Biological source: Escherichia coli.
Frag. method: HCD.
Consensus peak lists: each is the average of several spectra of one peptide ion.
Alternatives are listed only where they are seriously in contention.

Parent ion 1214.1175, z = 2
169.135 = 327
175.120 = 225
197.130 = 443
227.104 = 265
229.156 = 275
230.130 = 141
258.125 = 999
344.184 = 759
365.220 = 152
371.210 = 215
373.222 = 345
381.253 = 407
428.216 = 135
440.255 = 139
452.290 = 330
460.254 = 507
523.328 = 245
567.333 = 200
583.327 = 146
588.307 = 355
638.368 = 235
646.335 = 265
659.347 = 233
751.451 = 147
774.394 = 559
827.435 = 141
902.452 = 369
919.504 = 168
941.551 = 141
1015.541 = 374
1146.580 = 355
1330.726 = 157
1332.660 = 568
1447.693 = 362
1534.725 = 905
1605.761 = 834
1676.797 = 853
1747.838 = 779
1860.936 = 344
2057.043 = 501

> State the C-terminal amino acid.
Residue: arginine (R).

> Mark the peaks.
175.120 [y1 +R], 373.222 [y3 +PT], 460.254 [y4 +S], 646.335 [y5 +W], 774.394 [y7 +GA], 902.452 [y8 +Q], 1015.541 [y9 +L], 1146.580 [y10 +M], 1332.660 [y11 +W], 1447.693 [y12 +D], 1534.725 [y13 +S], 1605.761 [y14 +A], 1676.797 [y15 +A], 1747.838 [y16 +A], 1860.936 [y17 +L], 2057.043 [y19 +PV], 258.125 [b2 +AW], 371.210 [b3 +L], 567.333 [b5 +PV], 751.451 [b7 +LA], 230.130 [a2], 169.135 [PV-CO internal], 197.130 [PV internal], 381.253 [PVLA internal], 452.290 [PVLAA internal], 523.328 [PVLAAA internal]

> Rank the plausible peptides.
- AWLPVLAAASDWMLQGAWSPTR	confident

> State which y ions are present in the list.
y1, y3, y4, y5, y7, y8, y9, y10, y11, y12, y13, y14, y15, y16, y17 and y19.

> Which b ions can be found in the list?
b2, b3, b5 and b7.